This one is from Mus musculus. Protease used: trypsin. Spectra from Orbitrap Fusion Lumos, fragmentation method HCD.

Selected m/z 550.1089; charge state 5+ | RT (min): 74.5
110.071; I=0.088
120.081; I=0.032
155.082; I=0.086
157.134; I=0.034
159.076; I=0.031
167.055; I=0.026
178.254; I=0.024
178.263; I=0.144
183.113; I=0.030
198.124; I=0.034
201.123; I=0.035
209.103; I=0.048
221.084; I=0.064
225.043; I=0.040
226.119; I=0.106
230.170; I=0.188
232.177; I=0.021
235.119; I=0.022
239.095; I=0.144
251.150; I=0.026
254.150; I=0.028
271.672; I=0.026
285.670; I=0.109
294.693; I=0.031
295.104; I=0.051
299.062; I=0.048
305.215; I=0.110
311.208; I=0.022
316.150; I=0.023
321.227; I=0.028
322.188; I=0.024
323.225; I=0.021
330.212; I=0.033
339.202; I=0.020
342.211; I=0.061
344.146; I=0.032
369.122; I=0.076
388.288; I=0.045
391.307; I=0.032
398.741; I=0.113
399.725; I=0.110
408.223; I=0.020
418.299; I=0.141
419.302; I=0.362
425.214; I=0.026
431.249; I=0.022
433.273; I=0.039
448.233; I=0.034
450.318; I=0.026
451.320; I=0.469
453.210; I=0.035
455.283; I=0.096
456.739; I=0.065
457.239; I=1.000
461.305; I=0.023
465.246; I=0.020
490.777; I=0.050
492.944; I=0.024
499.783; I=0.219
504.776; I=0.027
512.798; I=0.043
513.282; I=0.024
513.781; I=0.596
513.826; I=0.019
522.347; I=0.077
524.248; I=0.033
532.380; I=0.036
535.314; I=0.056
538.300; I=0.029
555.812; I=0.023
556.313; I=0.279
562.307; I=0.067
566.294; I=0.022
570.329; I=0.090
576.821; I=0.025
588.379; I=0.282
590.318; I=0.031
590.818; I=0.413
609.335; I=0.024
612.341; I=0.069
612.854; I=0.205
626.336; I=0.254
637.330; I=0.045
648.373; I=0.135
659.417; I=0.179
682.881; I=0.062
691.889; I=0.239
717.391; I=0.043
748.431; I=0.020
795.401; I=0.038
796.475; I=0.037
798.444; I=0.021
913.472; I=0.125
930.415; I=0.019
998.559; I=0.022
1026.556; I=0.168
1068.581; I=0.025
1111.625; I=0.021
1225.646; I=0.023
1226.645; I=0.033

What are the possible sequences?
[+304.2071]-AGHLDDLPGALSALSDLHAHK[+304.2071]
Estimated probability: 99%

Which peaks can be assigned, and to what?
110.071  imm H
155.082  internal-PG
159.076  internal-SA
183.113  internal-LS-H2O
201.123  internal-LS
209.103  internal-HA
226.119  internal-PGA
251.150  internal-HL
285.670  b3^2
294.693  y2^2
305.215  cleaved tag
316.150  internal-LSD
322.188  internal-LHA
330.212  y3^2
339.202  internal-LPGA
342.211  b4^2
344.146  internal-LDD
398.741  y4^2
399.725  b5^2
433.273  b2
448.233  b6-H2O^2
451.320  y1
453.210  internal-SDLH
455.283  y5^2
457.239  b6^2
504.776  b7-H2O^2
512.798  y6^2
513.781  b7^2
556.313  y7^2
562.307  b8^2
570.329  b3
588.379  y2
590.818  b9^2
612.854  y8^2
626.336  b10^2
648.373  y9^2
659.417  y3
682.881  b11^2
691.889  y10^2
717.391  b12-H2O^2
748.431  y11^2
796.475  y4
798.444  b5
913.472  b6
998.559  a7
1026.556  b7
1111.625  y7

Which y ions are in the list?
y1, y2, y3, y4, y5, y6, y7, y8, y9, y10 and y11.